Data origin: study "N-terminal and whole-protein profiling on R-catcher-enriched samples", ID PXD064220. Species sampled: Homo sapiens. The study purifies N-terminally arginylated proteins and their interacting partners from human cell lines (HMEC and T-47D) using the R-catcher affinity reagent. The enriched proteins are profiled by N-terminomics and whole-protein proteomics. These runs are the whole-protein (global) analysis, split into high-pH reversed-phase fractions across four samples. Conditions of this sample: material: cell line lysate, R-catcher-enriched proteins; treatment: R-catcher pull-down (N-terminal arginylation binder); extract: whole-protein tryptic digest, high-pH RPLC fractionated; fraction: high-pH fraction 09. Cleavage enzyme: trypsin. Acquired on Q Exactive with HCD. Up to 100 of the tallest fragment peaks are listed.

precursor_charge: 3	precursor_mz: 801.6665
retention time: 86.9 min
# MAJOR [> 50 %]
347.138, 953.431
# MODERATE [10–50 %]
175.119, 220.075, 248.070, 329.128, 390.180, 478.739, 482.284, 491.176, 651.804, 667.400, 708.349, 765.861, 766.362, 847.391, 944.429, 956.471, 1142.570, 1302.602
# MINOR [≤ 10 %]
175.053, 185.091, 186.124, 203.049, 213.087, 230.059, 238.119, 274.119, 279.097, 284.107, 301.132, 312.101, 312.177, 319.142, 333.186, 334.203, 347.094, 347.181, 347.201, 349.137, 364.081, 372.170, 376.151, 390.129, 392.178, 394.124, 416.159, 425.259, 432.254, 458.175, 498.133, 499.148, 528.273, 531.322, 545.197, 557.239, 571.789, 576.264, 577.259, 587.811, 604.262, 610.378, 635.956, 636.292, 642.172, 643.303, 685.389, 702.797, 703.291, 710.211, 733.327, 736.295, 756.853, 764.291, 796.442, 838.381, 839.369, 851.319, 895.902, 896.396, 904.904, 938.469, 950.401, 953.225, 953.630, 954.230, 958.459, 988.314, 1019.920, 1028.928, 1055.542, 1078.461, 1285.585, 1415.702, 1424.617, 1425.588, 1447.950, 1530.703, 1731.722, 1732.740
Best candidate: C(cam)SVC(triox)PDYDLC(cam)SVC(cam)EGKGLHR
Conf.: 0.90
Modifications: carbamidomethylation on C1, trioxidation on C4, carbamidomethylation on C10 and carbamidomethylation on C13 | Formula: C95H151N29O36S4 | Theoretical neutral mass: 2401.9759 Da | Explained intensity: 80% | Species: Homo sapiens | Precursor neutral mass: 2401.978 Da | Order not shown by the fragments: C1-S2
Explained peaks: [(175.119, "y1"), (185.091, "PD-CO internal"), (186.124, "GK internal"), (213.087, "PD internal"), (220.075, "a2"), (230.059, "b2-H2O"), (248.070, "b2"), (274.119, "LC(cam) internal"), (279.097, "DY internal"), (312.177, "y2"), (319.142, "a3"), (329.128, "b3-H2O"), (334.203, "y6++"), (347.138, "b3"), (364.081, "C(triox)PD internal"), (376.151, "PDY internal"), (392.178, "YDL internal"), (394.124, "DYD internal"), (425.259, "y3"), (478.739, "y8++"), (482.284, "y4"), (491.176, "PDYD internal"), (498.133, "b4"), (528.273, "y9++"), (571.789, "y10++"), (604.262, "PDYDL internal"), (610.378, "y5"), (651.804, "y11++"), (667.400, "y6"), (708.349, "y12++"), (710.211, "b6"), (756.853, "y13-H2O++"), (764.291, "PDYDLC(cam) internal"), (765.861, "y13++"), (766.362, "y13++ 13C"), (796.442, "y7"), (838.381, "y14-H2O++"), (847.391, "y14++"), (895.902, "y15-H2O++"), (896.396, "y15-NH3++"), (904.904, "y15++"), (938.469, "y8-H2O"), (944.429, "y16-H2O++"), (953.431, "y16++"), (956.471, "y8"), (1019.920, "y17-H2O++"), (1028.928, "y17++"), (1055.542, "y9"), (1078.461, "y18++"), (1142.570, "y10"), (1285.585, "y11-NH3"), (1302.602, "y11"), (1530.703, "y13")]